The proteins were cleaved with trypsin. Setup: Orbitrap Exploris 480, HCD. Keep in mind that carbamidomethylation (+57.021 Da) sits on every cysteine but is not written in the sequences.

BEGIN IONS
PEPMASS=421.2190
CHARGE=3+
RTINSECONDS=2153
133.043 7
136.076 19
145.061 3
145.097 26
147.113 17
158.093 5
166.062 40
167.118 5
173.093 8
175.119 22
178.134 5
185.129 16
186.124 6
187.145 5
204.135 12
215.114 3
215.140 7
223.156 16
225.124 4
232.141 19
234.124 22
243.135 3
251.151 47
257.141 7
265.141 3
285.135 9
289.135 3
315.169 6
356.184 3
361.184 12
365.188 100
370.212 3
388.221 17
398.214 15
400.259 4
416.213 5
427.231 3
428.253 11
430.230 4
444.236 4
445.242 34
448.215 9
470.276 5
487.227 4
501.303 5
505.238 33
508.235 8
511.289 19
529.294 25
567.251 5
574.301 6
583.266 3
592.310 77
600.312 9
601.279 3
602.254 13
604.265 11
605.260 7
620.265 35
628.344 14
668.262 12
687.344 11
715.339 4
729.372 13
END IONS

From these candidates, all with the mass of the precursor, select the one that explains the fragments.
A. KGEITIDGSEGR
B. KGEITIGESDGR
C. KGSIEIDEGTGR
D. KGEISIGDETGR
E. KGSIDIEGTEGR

A: KGEITIDGSEGR.

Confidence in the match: firm, 99%
Annotated peaks: 620.265 -> y6+; 505.238 -> y5+; 529.294 -> b5+; 175.119 -> y1+; 232.141 -> y2+; 511.289 -> b5-H2O+; 602.254 -> y6-H2O+; 361.184 -> y3+; 428.253 -> b4+; 448.215 -> y4+; 315.169 -> b3+; 186.124 -> b2+; 501.303 -> a5+; 158.093 -> y1-NH3+; 400.259 -> a4+; 487.227 -> y5-H2O+; 715.339 -> y7-H2O+; 215.114 -> y2-NH3+
Probably co-isolated: IHFGPSGK (2+), giving 147.113 -> y1+; 204.135 -> y2+; 251.151 -> b2+; 388.221 -> y4+; 445.242 -> y5+; 592.310 -> y6+; 729.372 -> y7+